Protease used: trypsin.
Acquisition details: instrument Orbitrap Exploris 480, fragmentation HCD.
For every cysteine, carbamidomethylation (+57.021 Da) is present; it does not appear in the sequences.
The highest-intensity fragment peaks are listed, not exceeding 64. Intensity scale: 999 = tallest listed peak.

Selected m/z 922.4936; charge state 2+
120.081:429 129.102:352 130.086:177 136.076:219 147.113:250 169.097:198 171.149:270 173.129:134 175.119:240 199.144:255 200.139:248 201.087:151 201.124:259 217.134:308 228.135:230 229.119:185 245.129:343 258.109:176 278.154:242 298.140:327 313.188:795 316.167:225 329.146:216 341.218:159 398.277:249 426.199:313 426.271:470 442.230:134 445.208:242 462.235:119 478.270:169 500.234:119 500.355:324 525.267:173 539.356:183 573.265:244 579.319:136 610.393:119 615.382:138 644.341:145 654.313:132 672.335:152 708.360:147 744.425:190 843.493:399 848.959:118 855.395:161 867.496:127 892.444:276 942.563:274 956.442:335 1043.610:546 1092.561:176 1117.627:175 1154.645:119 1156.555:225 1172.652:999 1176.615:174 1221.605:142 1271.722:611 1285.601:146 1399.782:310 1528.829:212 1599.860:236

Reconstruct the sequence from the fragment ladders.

The 2+ precursor at m/z 922.4936 corresponds to a neutral mass of 1842.973 Da.

y ions, from the C-terminus, starting at water plus a proton (19.018):
y1 175.119: +156.101 = R
y(n) 500.355: +325.236 = an open gap
y(n) 615.382: +115.027 = D
y(n) 744.425: +129.043 = E
y(n) 843.493: +99.068 = V
y(n) 942.563: +99.070 = V
y(n) 1043.610: +101.047 = T
y(n) 1172.652: +129.042 = E
y(n) 1271.722: +99.070 = V
y(n) 1399.782: +128.060 = Q
y(n) 1528.829: +129.047 = E
y(n) 1599.860: +71.031 = A
Going from the last y ion to the whole peptide (MH+): 244.12 = tentatively F + P, or L/I + M, order unknown

b ladder, starting at 1.007 for a proton, read from the N-terminus:
b2 245.129: +244.122 = tentatively F + P, or L/I + M, order unknown
b3 316.167: +71.038 = A
b4 445.208: +129.041 = E
b5 573.265: +128.057 = Q
b6 672.335: +99.070 = V

These singly charged ions give only part of the sequence: {244.122}AEQVETVVED{325.236}R.

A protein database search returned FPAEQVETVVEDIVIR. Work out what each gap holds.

FP weighs 244.121, for the gap of 244.122.
IVI weighs 325.237, for the gap of 325.236.
The whole peptide comes to 1842.973 Da, against 1842.973 measured.

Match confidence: confident, 99%
Assignments: 120.081 [immonium F], 169.097 [int. PA], 171.149 [int. VV-CO], 173.129 [int. TV-CO], 175.119 [y1+], 199.144 [int. VV], 200.139 [int. QV-CO], 201.087 [int. AE], 201.124 [int. TV], 217.134 [a2+], 228.135 [int. QV], 229.119 [int. VE], 245.129 [b2+], 258.109 [int. EQ], 298.140 [int. PAE], 316.167 [b3+], 329.146 [int. AEQ], 426.199 [int. PAEQ], 445.208 [b4+], 500.355 [y4+], 525.267 [int. PAEQV], 573.265 [b5+], 615.382 [y5+], 644.341 [a6+], 654.313 [int. PAEQVE], 672.335 [b6+], 744.425 [y6+], 843.493 [y7+], 848.959 [y15++], 942.563 [y8+], 1043.610 [y9+], 1154.645 [y10-H2O+], 1172.652 [y10+], 1271.722 [y11+], 1399.782 [y12+], 1528.829 [y13+], 1599.860 [y14+]